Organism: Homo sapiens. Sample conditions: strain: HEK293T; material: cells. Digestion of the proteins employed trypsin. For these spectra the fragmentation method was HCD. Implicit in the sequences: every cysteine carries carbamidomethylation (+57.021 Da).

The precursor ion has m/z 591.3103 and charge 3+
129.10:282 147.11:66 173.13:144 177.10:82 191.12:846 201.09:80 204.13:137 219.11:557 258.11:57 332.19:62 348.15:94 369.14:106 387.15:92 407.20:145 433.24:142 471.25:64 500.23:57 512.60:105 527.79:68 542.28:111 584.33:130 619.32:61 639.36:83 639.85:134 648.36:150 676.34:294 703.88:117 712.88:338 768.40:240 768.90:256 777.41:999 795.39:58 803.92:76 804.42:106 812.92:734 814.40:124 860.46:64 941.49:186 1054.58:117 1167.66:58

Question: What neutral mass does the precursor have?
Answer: First m/z − 1.00728, then × 3: 1770.909 Da.

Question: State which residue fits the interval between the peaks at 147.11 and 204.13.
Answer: The gap is 57.02, which matches glycine (G), residue mass 57.02.

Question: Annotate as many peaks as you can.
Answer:
mz,ion
777.41,y13^2
191.12,a2
812.92,y14^2
219.11,b2
712.88,y12^2
676.34,y6
129.10,y1-H2O
768.90,y13-NH3^2
768.40,y13-H2O^2
941.49,y8
648.36,y11^2
407.20,y7^2
433.24,y4
204.13,y2
639.85,y11-NH3^2
584.33,y10^2
814.40,b7-NH3
1054.58,y9
703.88,y12-H2O^2
542.28,y14^3
369.14,int. EEQ-H2O
804.42,y14-H2O^2 13C
348.15,b3
387.15,int. EEQ
639.36,y11-H2O^2
201.09,int. AE
803.92,y14-H2O^2
527.79,y9^2
147.11,y1
471.25,y8^2
332.19,y3
619.32,y5
1167.66,y10
795.39,y7-H2O
500.23,int. EEQL
258.11,int. EQ

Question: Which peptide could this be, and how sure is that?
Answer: FAEEQLLKHGWTQGK
How sure: confident, 99%